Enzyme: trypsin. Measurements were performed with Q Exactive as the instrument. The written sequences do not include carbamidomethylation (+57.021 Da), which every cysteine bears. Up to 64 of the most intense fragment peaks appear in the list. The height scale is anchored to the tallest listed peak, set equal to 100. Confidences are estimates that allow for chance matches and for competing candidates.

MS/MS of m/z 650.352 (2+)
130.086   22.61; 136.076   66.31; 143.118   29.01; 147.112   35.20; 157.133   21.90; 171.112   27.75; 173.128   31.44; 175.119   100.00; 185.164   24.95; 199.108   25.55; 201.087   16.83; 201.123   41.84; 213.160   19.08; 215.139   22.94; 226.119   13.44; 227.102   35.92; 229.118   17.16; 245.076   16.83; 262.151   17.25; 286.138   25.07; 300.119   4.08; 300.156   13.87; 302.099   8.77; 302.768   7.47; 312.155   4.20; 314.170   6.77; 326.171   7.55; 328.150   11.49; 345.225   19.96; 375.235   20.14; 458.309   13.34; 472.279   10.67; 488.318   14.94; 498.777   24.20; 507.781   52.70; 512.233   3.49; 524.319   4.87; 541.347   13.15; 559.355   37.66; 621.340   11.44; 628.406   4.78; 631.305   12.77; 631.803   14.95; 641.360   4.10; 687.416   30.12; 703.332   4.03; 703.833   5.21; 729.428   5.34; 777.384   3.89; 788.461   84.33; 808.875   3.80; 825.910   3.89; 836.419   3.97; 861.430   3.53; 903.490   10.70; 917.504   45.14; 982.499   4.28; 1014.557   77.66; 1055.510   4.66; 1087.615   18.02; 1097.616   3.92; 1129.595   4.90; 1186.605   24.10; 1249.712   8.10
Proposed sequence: LGDPETQAILSR [almost certain]
Calculated mass: 1298.6830 Da
Backbone bonds with an ion: 11 of 11
Annotated peaks: 143.118 (a2), 171.112 (b2), 173.128 (int LS-28), 175.119 (y1), 199.108 (int PE-28), 201.123 (int LS), 227.102 (int PE), 262.151 (y2), 286.138 (b3), 328.150 (int PET), 375.235 (y3), 488.318 (y4), 498.777 (y9-18(2+)), 507.781 (y9(2+)), 512.233 (b5), 541.347 (y5-18), 559.355 (y5), 687.416 (y6), 788.461 (y7), 917.504 (y8), 1014.557 (y9), 1186.605 (y11)